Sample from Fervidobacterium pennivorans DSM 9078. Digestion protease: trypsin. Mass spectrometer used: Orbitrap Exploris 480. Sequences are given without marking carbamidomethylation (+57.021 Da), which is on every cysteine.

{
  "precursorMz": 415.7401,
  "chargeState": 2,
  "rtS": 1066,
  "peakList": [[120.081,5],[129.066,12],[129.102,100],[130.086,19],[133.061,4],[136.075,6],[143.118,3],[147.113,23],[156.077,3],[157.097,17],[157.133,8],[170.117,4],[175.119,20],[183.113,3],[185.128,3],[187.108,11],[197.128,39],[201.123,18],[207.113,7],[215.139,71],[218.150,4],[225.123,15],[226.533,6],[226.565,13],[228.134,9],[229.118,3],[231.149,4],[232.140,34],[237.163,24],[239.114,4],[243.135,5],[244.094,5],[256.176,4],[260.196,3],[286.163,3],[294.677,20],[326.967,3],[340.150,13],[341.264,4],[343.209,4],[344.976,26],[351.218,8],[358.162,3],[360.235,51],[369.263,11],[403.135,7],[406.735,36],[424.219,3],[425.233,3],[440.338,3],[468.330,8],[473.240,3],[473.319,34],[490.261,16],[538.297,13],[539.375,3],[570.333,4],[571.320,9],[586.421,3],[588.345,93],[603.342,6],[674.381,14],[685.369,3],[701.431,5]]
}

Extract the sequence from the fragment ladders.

The precursor at m/z 415.7401 with charge 2+ has a neutral mass of 829.466 Da.

The y ions, taken from the C-terminus, build up from water plus a proton (19.018):
y1 175.119: +156.101 = R
y2 232.140: +57.021 = G
y3 360.235: +128.095 = K
y4 473.319: +113.084 = L/I
y5 588.345: +115.026 = D
y6 701.431: +113.086 = L/I
Spacing between the final y ion and MH+: 129.04 = E

Here is the b series, read from the N-terminus and starting from a proton (1.007):
b2 243.135: +242.128 = a gap, perhaps E + L/I, or K + N
b3 358.162: +115.027 = D

Calculated mass 829.466 Da; matched peptide EIDIKGR. Telling L from I takes more than these masses.

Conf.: 0.99
What each peak is:
ion	m/z
y1	175.12
internal ID-CO	201.12
a2	215.14
b2-H2O	225.12
internal ID	229.12
y2	232.14
y4^2+	237.16
b2	243.14
y5-NH3^2+	286.16
y5^2+	294.68
b3-H2O	340.15
y3-NH3	343.21
y6^2+	351.22
b3	358.16
y3	360.24
p-H2O^2+	406.74
y4	473.32
y5-H2O	570.33
y5-NH3	571.32
y5	588.35
y6	701.43